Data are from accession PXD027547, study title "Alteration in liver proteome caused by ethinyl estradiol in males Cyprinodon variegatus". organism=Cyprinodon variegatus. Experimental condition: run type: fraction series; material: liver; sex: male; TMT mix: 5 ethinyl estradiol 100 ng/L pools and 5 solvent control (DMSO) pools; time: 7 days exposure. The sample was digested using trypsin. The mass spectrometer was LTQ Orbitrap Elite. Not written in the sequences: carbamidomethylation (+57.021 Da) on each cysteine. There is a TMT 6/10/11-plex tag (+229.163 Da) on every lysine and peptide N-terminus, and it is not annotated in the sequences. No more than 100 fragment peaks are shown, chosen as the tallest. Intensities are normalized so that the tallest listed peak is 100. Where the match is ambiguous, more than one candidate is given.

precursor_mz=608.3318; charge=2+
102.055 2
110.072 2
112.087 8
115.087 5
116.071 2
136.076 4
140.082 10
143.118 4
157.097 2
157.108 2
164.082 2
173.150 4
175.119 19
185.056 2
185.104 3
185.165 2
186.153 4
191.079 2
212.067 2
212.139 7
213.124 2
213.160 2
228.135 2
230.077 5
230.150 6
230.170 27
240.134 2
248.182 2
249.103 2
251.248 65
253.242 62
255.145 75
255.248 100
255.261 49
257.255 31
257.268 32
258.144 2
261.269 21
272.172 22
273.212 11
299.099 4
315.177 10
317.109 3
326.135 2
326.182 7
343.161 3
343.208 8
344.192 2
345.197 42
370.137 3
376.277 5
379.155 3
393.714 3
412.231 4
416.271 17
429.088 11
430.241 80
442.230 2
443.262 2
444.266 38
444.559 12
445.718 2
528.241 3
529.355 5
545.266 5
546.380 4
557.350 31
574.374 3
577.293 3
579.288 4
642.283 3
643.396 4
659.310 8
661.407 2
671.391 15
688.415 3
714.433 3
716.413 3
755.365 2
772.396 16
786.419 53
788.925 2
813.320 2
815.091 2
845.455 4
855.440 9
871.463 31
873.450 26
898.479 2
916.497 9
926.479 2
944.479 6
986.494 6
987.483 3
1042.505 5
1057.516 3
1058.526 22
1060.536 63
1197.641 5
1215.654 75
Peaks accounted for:
ion	m/z
y1	175.119
y2	272.172
y3	343.208
y4	430.241
y5	545.266
y6	659.310
y7	772.396
y8	871.463
b1	345.197
b2	444.266
b3	557.350
b4	671.391
b5	786.419
b6	873.450
b7	944.479
y1-H2O	157.108
y2-NH3	255.145
y3-NH3	326.182
y4-H2O	412.231
y5-NH3	528.241
y6-NH3	642.283
y7-NH3	755.365
b6-H2O	855.440
b7-H2O	926.479
a2	416.271
a3	529.355
a4	643.396
a6	845.455
a7	916.497
parent	1215.654
internal VL-CO	185.165
internal VL	213.160
internal LN	228.135
internal ND	230.077
internal NDS-H2O	299.099
internal NDS	317.109
internal LND	343.161
internal VLND	442.230
R-NH3 immonium	112.087
tag ion	230.170
Possible peptides: {"DVLNDSAPR": "confident"}
Mods: only the fixed ones | Elemental formula: C48[13C]4H87N14[15N]O18 | Theoretical neutral mass: 1214.6458 Da | Share of listed intensity explained: 52% | Measured neutral mass: 1214.649 Da | Order taken from the database: none